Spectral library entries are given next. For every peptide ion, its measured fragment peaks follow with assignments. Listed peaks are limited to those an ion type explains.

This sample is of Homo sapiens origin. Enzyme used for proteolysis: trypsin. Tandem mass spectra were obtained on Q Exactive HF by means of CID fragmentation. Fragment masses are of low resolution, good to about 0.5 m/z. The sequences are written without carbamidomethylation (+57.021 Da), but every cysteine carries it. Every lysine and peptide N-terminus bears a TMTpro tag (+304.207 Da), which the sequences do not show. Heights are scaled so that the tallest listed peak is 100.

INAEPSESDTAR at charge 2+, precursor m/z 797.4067
347.16: 28 y3
390.26: 14 a1
418.30: 27 b1
532.39: 15 b2
549.24: 21 y5
603.42: 20 b3
704.39: 7 a4
732.40: 100 b4
733.38: 14 b4 13C
788.60: 36 prec-H2O²⁺
862.38: 88 y8
863.46: 12 y8 13C
991.47: 11 y9
1045.50: 15 b7
1062.43: 13 y10
1176.50: 53 y11
1177.47: 10 y11 13C
1247.58: 33 b9
1248.64: 7 b9 13C
1419.57: 7 b11
Reliability: very high

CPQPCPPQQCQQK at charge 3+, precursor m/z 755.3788
451.34: 18 y1
465.24: 11 b1
579.38: 10 y2
659.43: 100 y8²⁺
690.35: 36 b3
691.41: 11 b3 13C
699.34: 5 b9²⁺
787.95: 39 y10²⁺
867.44: 8 y4
900.56: 14 y12²⁺
947.41: 63 b5
948.40: 14 b5 13C
1317.69: 5 y8
Reliability: very high

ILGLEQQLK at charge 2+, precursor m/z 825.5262
390.23: 27 a1
418.31: 62 b1
451.25: 67 y1
531.34: 34 b2
588.42: 38 b3
816.92: 100 prec-H2O²⁺
1119.62: 26 y7
Reliability: high

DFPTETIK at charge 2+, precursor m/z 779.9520
420.24: 77 b1
451.29: 82 y1
564.30: 40 y2
567.33: 45 b2
665.37: 75 y3
666.38: 34 y3 13C
771.08: 100 prec-H2O²⁺
894.55: 70 b5
895.57: 17 y5
992.59: 81 y6
993.60: 15 y6 13C
995.55: 31 b6
1090.46: 19 b7-H2O
1108.56: 44 b7
1139.64: 66 y7
Reliability: very high

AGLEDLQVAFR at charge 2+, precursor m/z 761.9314
305.21: 5 y2-NH3
376.24: 20 b1
433.19: 7 b2
546.36: 12 b3
675.38: 16 b4
733.44: 100 y6
734.39: 22 y6 13C
753.11: 21 prec-H2O²⁺
790.48: 86 b5
791.46: 12 b5 13C
848.44: 13 y7
903.51: 8 b6
977.49: 12 y8
1031.55: 14 b7
1130.63: 12 b8
1147.62: 30 y10
1148.68: 9 y10 13C
1201.70: 7 b9
1348.74: 6 b10
Reliability: very high